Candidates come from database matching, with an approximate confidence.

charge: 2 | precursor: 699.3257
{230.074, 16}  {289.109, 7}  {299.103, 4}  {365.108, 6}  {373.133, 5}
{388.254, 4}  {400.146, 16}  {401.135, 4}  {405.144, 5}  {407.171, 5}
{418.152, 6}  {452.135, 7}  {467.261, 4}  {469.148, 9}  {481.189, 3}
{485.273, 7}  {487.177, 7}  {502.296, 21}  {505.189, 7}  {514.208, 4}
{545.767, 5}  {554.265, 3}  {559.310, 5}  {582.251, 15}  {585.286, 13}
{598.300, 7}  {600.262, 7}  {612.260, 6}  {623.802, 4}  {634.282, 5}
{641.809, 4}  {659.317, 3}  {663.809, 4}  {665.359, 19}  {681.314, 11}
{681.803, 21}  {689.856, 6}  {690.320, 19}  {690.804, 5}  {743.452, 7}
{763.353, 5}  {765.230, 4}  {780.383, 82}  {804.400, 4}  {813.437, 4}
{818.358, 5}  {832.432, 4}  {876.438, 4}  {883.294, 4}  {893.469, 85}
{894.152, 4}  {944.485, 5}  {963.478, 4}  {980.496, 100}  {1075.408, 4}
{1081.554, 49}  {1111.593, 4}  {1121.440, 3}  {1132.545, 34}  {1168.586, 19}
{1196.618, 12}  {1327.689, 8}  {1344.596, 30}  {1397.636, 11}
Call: DNSTSIDYNQLK
ID confidence: confident
Modified residues: none; Calculated monoisotopic mass: 1396.6470 Da; Precursor mass error: -7.3 ppm; Explained intensity: 63%; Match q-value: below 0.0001; Source protein: RhoGAP-domain-containing protein (PDIGIT_LOCUS7163, A0A9W4UEZ5); Protein positions: 722-733; Taxon: Periconia digitata; Precursor neutral mass: 1396.637 Da; Order taken from the database: Q10-K12
Fragment ions: 230.07 (b2) | 289.11 (a3) | 299.10 (b3-H2O) | 388.25 (y3) | 400.15 (b4-H2O) | 401.14 (b4-NH3) | 418.15 (b4) | 485.27 (y4-NH3) | 487.18 (b5-H2O) | 502.30 (y4) | 505.19 (b5) | 600.26 (b6-H2O) | 641.81 (y11++) | 665.36 (y5) | 690.32 (precursor-H2O++) | 690.80 (precursor-NH3++) | 763.35 (y6-NH3) | 780.38 (y6) | 876.44 (y7-NH3) | 893.47 (y7) | 963.48 (y8-NH3) | 980.50 (y8) | 1081.55 (y9) | 1121.44 (b10-NH3) | 1168.59 (y10)

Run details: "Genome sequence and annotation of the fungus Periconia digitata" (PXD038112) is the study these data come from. In terms of species, the sample is from Periconia digitata. Sample conditions: strain: Y3 (CNCM I-4278); material: mycelium. Proteins were digested with trypsin. Measured on timsTOF Pro.